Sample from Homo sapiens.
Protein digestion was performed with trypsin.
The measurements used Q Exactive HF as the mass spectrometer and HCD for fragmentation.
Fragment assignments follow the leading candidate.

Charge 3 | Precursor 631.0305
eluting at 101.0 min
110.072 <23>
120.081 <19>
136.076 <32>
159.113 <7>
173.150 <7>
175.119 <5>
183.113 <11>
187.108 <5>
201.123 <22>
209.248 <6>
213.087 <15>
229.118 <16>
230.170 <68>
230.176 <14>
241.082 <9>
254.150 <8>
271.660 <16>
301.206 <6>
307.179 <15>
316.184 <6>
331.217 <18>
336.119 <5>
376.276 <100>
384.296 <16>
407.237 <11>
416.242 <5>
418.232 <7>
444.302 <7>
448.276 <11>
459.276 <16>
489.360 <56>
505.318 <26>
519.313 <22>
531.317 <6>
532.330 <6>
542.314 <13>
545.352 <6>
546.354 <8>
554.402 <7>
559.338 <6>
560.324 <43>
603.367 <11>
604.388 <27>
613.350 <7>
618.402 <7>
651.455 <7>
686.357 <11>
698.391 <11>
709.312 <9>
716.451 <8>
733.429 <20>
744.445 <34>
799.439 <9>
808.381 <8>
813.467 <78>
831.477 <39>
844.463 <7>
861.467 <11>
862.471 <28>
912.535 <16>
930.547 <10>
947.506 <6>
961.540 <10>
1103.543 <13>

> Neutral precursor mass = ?
That works out to 1890.070 Da: (m/z − 1.00728) × 3.

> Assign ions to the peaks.
376.276 (y1); 489.360 (y2); 604.388 (y3); 733.429 (y4); 862.471 (y5); 961.540 (y6); 331.217 (b1); 459.276 (b2); 560.324 (b3); 744.445 (b5); 831.477 (b6); 930.547 (b7); 844.463 (y5-H2O); 542.314 (b3-H2O); 613.350 (b4-H2O); 813.467 (b6-H2O); 912.535 (b7-H2O); 532.330 (a3); 716.451 (a5); 159.113 (int. SV-CO); 183.113 (int. IS-H2O); 187.108 (int. SV); 201.123 (int. IS); 229.118 (int. VE); 230.170 (intact tag)

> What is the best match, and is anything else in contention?
(+229.16)-TQTAISVVEEDLK(+229.16) (prob. 99%)

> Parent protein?
Transport and Golgi organization protein 1 homolog (MIA3, Q5JRA6), residues 1460 to 1472.

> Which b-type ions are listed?
b1, b2, b3, b5, b6 and b7.